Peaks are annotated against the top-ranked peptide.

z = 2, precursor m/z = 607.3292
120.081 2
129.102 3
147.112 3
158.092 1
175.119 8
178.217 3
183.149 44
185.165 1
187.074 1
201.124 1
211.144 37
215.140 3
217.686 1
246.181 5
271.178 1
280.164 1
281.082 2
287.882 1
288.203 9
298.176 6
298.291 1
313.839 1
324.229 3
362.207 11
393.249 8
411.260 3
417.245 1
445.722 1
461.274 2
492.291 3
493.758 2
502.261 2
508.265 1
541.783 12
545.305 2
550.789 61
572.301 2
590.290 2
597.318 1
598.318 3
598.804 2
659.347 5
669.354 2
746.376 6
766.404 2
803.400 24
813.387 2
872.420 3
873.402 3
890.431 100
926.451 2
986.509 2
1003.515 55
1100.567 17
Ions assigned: 158.092 y1-17, 175.119 y1, 183.149 a2, 201.124 int. LS, 211.144 b2, 271.178 y2-17, 280.164 int. PLS-18, 288.203 y2, 298.176 int. PLS, 324.229 b3, 393.249 b4-18, 411.260 b4, 417.245 y3, 445.722 y8^2+, 502.261 y9^2+, 541.783 y10-18^2+, 545.305 y4, 550.789 y10^2+, 659.347 y5, 669.354 b7, 746.376 y6, 803.400 y7, 872.420 y8-18, 873.402 y8-17, 890.431 y8, 926.451 b9, 1003.515 y9, 1100.567 y10
Matches:
1. IPLSGSNQEIR, 99%
Modified residues: none | Theoretical neutral mass: 1212.6463 Da | Mass error: -2.0 ppm | Matched intensity: 87% | Bond coverage: 10 of 10 | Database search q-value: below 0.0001 | Protein match: Ermin (ERMN, Q8TAM6) | Protein positions: 118-128 | Species: Homo sapiens | Measured neutral mass: 1212.644 Da | Order not fixed by the main ion series: none

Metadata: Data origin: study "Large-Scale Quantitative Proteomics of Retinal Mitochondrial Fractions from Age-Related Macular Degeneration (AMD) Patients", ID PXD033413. Sample source (organism): Homo sapiens. RPE pellets freeze/thawed, differential centrifugation to organelle-enriched fraction; surfactant cocktail extraction, precipitation, on-pellet tryptic digestion; nano-LC (65 cm C18, 180 min) Orbitrap Fusion Lumos DDA, HCD, 240k MS1 (IonStar label-free). Experimental condition: material: retinal pigment epithelium, organelle-enriched fraction; clinical group: no AMD (Minnesota Grading System stage 1). Proteins were subjected to digestion with trypsin. The peptides were measured on Orbitrap Fusion Lumos.